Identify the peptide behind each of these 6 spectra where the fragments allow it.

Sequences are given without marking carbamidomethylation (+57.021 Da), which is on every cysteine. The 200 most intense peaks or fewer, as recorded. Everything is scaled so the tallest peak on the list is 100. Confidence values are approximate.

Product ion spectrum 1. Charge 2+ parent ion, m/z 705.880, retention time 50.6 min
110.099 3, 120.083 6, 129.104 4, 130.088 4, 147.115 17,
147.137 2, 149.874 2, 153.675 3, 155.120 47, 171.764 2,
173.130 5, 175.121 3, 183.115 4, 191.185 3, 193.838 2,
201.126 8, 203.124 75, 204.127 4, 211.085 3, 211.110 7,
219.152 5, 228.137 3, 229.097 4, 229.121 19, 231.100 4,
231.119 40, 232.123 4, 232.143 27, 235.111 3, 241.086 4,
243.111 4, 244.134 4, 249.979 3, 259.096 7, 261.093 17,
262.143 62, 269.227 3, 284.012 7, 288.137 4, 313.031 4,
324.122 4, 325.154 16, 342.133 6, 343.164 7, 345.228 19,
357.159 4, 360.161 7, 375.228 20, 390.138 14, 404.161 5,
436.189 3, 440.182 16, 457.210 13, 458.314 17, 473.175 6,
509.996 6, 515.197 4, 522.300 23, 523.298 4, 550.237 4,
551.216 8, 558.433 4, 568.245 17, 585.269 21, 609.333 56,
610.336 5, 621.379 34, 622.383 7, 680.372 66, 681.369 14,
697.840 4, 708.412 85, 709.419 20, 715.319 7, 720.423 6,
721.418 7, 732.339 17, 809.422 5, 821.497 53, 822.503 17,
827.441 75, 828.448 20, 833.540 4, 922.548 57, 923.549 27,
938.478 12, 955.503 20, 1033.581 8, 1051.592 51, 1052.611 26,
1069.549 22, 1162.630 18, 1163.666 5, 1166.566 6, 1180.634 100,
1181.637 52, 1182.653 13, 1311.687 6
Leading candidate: LLN(deam)NKFASFIDK [weak]; else LLNN(deam)KFASFIDK [very weak]
Fragment annotation under the best match: 120.083 imm F, 129.104 y(1)-H2O, 130.088 y(1)-NH3, 147.115 y(1), 244.134 y(2)-H2O, 262.143 y(2), 343.164 LN(deam)N internal, 375.228 y(3), 522.300 y(4), 523.298 y(4) 13C, 609.333 y(5), 610.336 y(5) 13C, 680.372 y(6), 681.369 y(6) 13C, 827.441 y(7), 828.448 y(7) 13C
Probably co-isolated: VMEETLSYLLGR [z=2] - 175.121 y(1), 231.119 b(2), 232.143 y(2), 345.228 y(3), 360.161 b(3), 458.314 y(4), 621.379 y(5), 708.412 y(6), 821.497 y(7), 922.548 y(8), 1051.592 y(9), 1180.634 y(10), 1311.687 y(11)

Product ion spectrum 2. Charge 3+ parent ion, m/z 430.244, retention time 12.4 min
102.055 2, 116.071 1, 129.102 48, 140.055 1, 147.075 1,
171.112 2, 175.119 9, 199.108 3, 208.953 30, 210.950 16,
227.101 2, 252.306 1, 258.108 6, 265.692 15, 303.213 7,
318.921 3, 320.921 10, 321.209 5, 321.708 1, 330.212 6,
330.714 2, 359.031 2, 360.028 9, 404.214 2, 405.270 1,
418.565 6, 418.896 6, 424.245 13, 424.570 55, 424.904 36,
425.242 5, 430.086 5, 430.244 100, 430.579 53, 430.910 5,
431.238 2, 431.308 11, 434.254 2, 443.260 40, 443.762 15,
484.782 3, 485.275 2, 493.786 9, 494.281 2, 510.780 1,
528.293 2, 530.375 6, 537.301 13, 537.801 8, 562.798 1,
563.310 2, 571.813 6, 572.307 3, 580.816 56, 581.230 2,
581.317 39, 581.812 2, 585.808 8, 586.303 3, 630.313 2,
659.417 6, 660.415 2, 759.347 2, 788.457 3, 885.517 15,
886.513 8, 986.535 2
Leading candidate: KSSTPEEVKKR [very strong]
Order not shown by the fragments: V8-K9
Fragment annotation: 102.055 imm E, 175.119 y(1), 199.108 b(2)-NH3, 227.101 PE internal, 265.692 y(4)^2+, 303.213 y(2), 321.209 y(5)-H2O^2+, 321.708 y(5)-H2O^2+ 13C, 330.212 y(5)^2+, 330.714 y(5)^2+ 13C, 404.214 b(4), 424.245 precursor-H2O^3+, 424.570 precursor-NH3^3+, 424.904 precursor-NH3^3+ 13C, 425.242 precursor-NH3^3+ 13C2, 430.244 precursor^3+, 430.579 precursor^3+ 13C, 430.910 precursor^3+ 13C2, 434.254 y(7)-H2O^2+, 443.260 y(7)^2+, 443.762 y(7)^2+ 13C, 484.782 y(8)-H2O^2+, 485.275 y(8)-NH3^2+, 493.786 y(8)^2+, 528.293 y(9)-H2O^2+, 530.375 y(4), 537.301 y(9)^2+, 537.801 y(9)^2+ 13C, 571.813 y(10)-H2O^2+, 572.307 y(10)-NH3^2+, 580.816 y(10)^2+, 581.317 y(10)^2+ 13C, 630.313 b(6), 659.417 y(5), 660.415 y(5) 13C, 759.347 b(7), 788.457 y(6), 885.517 y(7), 886.513 y(7) 13C

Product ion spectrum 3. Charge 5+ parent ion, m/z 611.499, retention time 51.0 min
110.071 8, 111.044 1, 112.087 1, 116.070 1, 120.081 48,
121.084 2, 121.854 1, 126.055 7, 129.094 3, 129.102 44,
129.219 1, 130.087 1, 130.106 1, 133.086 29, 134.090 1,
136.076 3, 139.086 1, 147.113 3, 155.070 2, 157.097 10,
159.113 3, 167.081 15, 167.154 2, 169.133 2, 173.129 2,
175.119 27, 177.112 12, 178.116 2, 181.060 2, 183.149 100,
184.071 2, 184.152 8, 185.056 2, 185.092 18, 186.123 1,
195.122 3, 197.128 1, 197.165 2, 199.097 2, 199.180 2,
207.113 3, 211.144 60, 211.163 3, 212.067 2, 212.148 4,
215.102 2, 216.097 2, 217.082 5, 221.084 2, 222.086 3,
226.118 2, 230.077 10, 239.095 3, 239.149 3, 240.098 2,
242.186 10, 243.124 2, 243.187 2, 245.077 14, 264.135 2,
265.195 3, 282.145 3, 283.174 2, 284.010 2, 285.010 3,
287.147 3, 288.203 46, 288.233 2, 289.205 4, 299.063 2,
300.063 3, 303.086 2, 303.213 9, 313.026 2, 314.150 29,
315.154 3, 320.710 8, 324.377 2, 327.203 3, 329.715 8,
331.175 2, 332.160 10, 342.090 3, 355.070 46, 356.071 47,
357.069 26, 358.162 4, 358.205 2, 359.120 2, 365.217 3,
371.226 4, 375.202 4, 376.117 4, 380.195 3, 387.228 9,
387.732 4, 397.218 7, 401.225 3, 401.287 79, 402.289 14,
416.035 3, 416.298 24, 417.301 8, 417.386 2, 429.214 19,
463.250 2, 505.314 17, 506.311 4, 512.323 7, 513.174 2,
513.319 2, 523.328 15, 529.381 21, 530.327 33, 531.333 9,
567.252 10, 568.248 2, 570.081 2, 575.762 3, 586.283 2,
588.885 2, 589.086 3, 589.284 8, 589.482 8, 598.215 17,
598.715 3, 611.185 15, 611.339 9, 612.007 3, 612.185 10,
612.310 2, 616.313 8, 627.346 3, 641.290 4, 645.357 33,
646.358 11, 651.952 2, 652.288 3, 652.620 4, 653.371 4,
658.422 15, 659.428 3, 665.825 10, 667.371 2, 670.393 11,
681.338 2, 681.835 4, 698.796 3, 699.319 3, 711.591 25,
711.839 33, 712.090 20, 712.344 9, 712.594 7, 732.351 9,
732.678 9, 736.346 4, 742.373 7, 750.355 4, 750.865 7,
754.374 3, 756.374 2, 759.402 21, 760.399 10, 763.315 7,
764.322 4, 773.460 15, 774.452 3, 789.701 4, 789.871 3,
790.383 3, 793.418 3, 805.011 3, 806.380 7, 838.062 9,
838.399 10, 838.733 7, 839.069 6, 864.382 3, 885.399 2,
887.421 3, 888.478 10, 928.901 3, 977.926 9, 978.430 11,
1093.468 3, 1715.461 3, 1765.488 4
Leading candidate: LPPSFPGNKDELMQHMDEVN(deam)DELIRK [strong]
Order not shown by the fragments: P3-F5, P6-Q14, D17-V19
Fragment annotation: 110.071 imm H, 112.087 imm R-NH3, 120.081 imm F, 121.084 imm F 13C, 129.102 y(1)-H2O, 130.087 y(1)-NH3, 130.106 y(1)-H2O 13C, 147.113 y(1), 183.149 a(2), 184.152 a(2) 13C, 211.144 b(2), 212.148 b(2) 13C, 264.135 PPS-H2O internal, 265.195 y(4)^2+, 282.145 PPS internal, 303.213 y(2), 314.150 PSF-H2O internal, 315.154 PSF-H2O internal 13C, 320.710 y(5)-H2O^2+, 329.715 y(5)^2+, 332.160 PSF internal, 358.162 DEL internal, 376.117 MDE internal, 387.228 y(6)^2+, 387.732 y(6)^2+ 13C, 397.218 PGNK internal, 416.298 y(3), 417.301 y(3) 13C, 429.214 PPSF internal, 513.174 HMDE internal, 529.381 y(4), 588.885 y(25)^5+, 589.086 y(25)^5+ 13C, 589.284 y(25)^5+ 13C2, 589.482 y(25)^5+ 13C3, 616.313 y(10)^2+, 641.290 PGNKDE internal, 658.422 y(5), 659.428 y(5) 13C, 681.835 y(11)^2+, 750.355 y(12)^2+, 773.460 y(6), 838.062 y(21)^3+, 838.399 y(21)^3+ 13C, 838.733 y(21)^3+ 13C2, 839.069 y(21)^3+ 13C3, 888.478 y(7)

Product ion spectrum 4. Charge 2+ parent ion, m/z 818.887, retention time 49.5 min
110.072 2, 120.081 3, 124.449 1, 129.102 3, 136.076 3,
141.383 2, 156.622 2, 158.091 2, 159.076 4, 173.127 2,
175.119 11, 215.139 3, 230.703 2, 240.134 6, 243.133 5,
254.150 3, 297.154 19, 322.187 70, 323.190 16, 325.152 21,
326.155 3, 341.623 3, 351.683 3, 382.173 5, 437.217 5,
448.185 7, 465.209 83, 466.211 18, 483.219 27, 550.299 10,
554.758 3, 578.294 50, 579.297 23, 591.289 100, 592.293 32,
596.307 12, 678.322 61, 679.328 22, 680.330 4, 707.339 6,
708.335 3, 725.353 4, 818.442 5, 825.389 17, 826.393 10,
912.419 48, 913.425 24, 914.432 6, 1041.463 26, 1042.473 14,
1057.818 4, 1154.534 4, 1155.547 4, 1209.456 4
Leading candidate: (pyro)-QNVGTLESFSPGDFR [very strong]
Order not shown by the fragments: Q1-V3, P11-G12
Fragment annotation: 120.081 imm F, 158.091 y(1)-NH3, 159.076 GT internal, 175.119 y(1), 215.139 TL internal, 243.133 LE internal, 297.154 a(3), 322.187 y(2), 323.190 y(2) 13C, 325.152 b(3), 326.155 b(3) 13C, 382.173 b(4), 437.217 y(3), 465.209 b(5)-H2O, 466.211 b(5)-H2O 13C, 483.219 b(5), 578.294 b(6)-H2O, 579.297 b(6)-H2O 13C, 591.289 y(5), 592.293 y(5) 13C, 596.307 b(6), 678.322 y(6), 679.328 y(6) 13C, 680.330 y(6) 13C2, 707.339 b(7)-H2O, 725.353 b(7), 825.389 y(7), 826.393 y(7) 13C, 912.419 y(8), 913.425 y(8) 13C, 914.432 y(8) 13C2, 1041.463 y(9), 1042.473 y(9) 13C, 1154.534 y(10), 1155.547 y(10) 13C

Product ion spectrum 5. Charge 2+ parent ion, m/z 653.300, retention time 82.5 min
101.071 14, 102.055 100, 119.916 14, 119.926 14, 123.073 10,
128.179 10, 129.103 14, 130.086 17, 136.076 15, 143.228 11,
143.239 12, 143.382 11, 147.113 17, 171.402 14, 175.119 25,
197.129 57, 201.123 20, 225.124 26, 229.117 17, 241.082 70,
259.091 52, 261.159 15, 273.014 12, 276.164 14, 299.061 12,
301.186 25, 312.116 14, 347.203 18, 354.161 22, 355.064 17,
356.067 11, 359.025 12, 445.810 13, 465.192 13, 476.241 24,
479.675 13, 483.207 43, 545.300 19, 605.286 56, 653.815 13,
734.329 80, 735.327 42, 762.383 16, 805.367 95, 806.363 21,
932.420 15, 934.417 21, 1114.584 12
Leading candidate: QLEEAEEEATR with an M+1 precursor [strong]
Order not shown by the fragments: Q1-E3
Fragment annotation: 101.071 a(1), 102.055 imm E, 175.119 y(1), 225.124 b(2)-NH3, 276.164 y(2), 347.203 y(3), 354.161 b(3)-NH3, 476.241 y(4), 483.207 b(4)-NH3, 605.286 y(5), 734.329 y(6), 735.327 y(6) 13C, 805.367 y(7), 806.363 y(7) 13C, 934.417 y(8)

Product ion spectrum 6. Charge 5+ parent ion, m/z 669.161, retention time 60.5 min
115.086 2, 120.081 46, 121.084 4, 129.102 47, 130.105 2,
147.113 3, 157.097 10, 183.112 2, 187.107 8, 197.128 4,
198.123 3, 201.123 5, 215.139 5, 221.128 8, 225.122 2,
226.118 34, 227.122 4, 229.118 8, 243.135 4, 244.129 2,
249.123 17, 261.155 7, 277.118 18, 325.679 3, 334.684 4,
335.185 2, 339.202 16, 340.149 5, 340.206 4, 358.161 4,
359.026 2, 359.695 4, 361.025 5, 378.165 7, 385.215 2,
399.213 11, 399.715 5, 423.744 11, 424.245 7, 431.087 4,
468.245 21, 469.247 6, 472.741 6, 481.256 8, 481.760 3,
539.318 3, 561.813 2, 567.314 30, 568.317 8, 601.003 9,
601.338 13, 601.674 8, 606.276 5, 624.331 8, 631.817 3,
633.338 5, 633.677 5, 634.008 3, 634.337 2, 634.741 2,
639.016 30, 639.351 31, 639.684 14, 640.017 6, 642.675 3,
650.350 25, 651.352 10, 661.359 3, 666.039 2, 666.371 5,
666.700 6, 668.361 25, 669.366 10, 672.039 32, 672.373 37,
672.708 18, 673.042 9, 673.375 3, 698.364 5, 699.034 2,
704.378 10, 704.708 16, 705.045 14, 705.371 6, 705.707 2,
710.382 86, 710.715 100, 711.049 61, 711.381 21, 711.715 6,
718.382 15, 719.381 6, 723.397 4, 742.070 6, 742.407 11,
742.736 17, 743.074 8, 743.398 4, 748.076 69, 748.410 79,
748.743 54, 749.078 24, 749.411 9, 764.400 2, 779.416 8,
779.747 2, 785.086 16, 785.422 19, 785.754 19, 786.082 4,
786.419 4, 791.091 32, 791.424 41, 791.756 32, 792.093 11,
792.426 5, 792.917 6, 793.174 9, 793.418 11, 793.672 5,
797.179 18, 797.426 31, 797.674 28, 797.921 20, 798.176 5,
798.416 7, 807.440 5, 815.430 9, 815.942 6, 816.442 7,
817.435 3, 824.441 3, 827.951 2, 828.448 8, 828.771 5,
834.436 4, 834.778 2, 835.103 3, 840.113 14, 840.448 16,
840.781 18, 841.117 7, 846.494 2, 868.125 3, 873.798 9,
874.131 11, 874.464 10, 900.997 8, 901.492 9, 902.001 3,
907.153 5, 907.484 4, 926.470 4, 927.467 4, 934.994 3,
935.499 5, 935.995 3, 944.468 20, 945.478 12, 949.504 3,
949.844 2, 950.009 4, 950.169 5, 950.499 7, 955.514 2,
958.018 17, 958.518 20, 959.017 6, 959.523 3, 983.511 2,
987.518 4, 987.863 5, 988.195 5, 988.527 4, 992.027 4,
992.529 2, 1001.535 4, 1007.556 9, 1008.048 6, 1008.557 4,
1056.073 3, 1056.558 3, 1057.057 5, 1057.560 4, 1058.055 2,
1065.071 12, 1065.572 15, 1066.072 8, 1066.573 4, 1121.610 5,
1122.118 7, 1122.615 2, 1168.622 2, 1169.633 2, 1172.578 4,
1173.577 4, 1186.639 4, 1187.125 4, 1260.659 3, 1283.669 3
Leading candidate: GVPQIEVTFEIDVNGILRVTAEDKGTGNKNK [very strong]
Order not shown by the fragments: G1-V2, P3-Q4, I5-E6, G15-I16, L17-V19, T20-E22, T26-K29
Fragment annotation: 120.081 imm F, 121.084 imm F 13C, 129.102 a(2), 130.105 a(2) 13C, 147.113 y(1), 157.097 b(2), 183.112 VT-H2O internal, 197.128 VP internal, 198.123 PQ-CO internal, 201.123 VT internal, 215.139 IE-CO internal, 221.128 y(6)^3+, 225.122 IE-H2O internal, 226.118 PQ internal, 227.122 PQ internal 13C, 229.118 EV internal, 243.135 IE internal, 244.129 y(2)-NH3, 249.123 TF internal, 261.155 y(2), 277.118 FE internal, 339.202 PQI internal, 340.149 EID-H2O internal, 340.206 PQI internal 13C, 358.161 EID internal, 359.695 y(7)^2+, 378.165 TFE internal, 423.744 y(8)^2+, 424.245 y(8)^2+ 13C, 468.245 PQIE internal, 469.247 PQIE internal 13C, 472.741 y(9)-NH3^2+, 481.256 y(9)^2+, 481.760 y(9)^2+ 13C, 567.314 PQIEV internal, 568.317 PQIEV internal 13C, 601.003 y(17)^3+, 601.338 y(17)^3+ 13C, 601.674 y(17)^3+ 13C2, 624.331 b(6), 631.817 y(12)^2+, 639.016 y(18)^3+, 639.351 y(18)^3+ 13C, 639.684 y(18)^3+ 13C2, 640.017 y(18)^3+ 13C3, 661.359 y(6), 668.361 PQIEVT internal, 669.366 PQIEVT internal 13C, 672.039 y(19)^3+, 672.373 y(19)^3+ 13C, 672.708 y(19)^3+ 13C2, 673.042 y(19)^3+ 13C3, 710.382 y(20)^3+, 710.715 y(20)^3+ 13C, 711.049 y(20)^3+ 13C2, 711.381 y(20)^3+ 13C3, 718.382 y(7), 719.381 y(7) 13C, 723.397 b(7), 748.076 y(21)^3+, 748.410 y(21)^3+ 13C, 748.743 y(21)^3+ 13C2, 749.078 y(21)^3+ 13C3, 791.091 y(22)^3+, 791.424 y(22)^3+ 13C, 791.756 y(22)^3+ 13C2, 792.093 y(22)^3+ 13C3, 807.440 y(15)-NH3^2+, 815.942 y(15)^2+, 816.442 y(15)^2+ 13C, 824.441 b(8), 840.113 y(23)^3+, 840.448 y(23)^3+ 13C, 840.781 y(23)^3+ 13C2, 841.117 y(23)^3+ 13C3, 873.798 y(24)^3+, 874.131 y(24)^3+ 13C, 874.464 y(24)^3+ 13C2, 900.997 y(17)^2+, 901.492 y(17)^2+ 13C, 902.001 y(17)^2+ 13C2, 944.468 y(9)-NH3, 945.478 y(9)-NH3 13C, 949.504 y(18)-NH3^2+, 950.009 y(18)-NH3^2+ 13C, 958.018 y(18)^2+, 958.518 y(18)^2+ 13C, 959.017 y(18)^2+ 13C2, 959.523 y(18)^2+ 13C3, 987.518 y(27)^3+, 1007.556 y(19)^2+, 1008.048 y(19)^2+ 13C, 1008.557 y(19)^2+ 13C2, 1056.073 y(20)-H2O^2+, 1056.558 y(20)-NH3^2+, 1057.057 y(20)-NH3^2+ 13C, 1057.560 y(20)-NH3^2+ 13C2, 1058.055 y(20)-NH3^2+ 13C3, 1065.071 y(20)^2+, 1065.572 y(20)^2+ 13C, 1066.072 y(20)^2+ 13C2, 1066.573 y(20)^2+ 13C3, 1121.610 y(21)^2+, 1122.118 y(21)^2+ 13C, 1122.615 y(21)^2+ 13C2

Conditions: Taxonomy: Homo sapiens. Digest: trypsin. Precursor fragmentation: HCD.